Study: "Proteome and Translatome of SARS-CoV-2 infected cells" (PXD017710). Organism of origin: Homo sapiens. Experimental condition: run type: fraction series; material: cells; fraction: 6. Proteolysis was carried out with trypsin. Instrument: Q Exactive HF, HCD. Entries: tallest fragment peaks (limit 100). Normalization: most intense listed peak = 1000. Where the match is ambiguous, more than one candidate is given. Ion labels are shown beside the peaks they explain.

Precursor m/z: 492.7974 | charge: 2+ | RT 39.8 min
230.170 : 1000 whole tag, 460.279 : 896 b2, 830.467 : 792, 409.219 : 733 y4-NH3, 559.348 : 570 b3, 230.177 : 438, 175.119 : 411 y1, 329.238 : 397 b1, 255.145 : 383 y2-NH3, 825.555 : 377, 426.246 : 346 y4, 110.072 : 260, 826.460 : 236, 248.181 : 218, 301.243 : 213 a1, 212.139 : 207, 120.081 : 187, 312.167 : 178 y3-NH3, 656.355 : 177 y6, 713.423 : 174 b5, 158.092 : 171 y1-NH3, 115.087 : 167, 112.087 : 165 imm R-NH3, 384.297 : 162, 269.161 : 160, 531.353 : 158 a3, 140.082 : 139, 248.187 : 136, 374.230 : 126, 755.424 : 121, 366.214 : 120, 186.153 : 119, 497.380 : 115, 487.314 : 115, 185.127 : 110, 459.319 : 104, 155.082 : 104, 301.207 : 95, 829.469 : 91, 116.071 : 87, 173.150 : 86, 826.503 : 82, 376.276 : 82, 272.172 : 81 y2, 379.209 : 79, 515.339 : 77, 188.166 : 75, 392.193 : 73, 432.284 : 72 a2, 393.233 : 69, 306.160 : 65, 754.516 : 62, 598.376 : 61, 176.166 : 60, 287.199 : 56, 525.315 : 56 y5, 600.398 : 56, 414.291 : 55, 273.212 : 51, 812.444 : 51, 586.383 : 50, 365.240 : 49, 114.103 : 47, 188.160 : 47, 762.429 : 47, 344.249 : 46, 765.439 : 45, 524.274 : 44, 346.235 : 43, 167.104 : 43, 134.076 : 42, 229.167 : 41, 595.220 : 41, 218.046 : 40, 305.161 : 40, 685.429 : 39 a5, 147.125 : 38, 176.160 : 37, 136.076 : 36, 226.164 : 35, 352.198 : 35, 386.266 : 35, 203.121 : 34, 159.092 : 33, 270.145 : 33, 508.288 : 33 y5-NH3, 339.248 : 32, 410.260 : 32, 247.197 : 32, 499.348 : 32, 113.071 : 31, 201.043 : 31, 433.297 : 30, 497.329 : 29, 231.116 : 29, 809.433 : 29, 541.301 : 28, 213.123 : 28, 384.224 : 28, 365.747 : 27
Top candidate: [TMT6plex]-VMVPGPR (prob. 98%)
PTMs: a TMT 6/10/11-plex tag on the N-terminus
Molecular formula: C41[13C]4H78N11[15N]O10S
Error: +1.4 ppm
Explained intensity: 46%
Cleavages seen: 5 of 6
Source protein: Epiplakin (EPPK1, P58107)
Protein's organism: Homo sapiens
Precursor neutral mass: 983.580 Da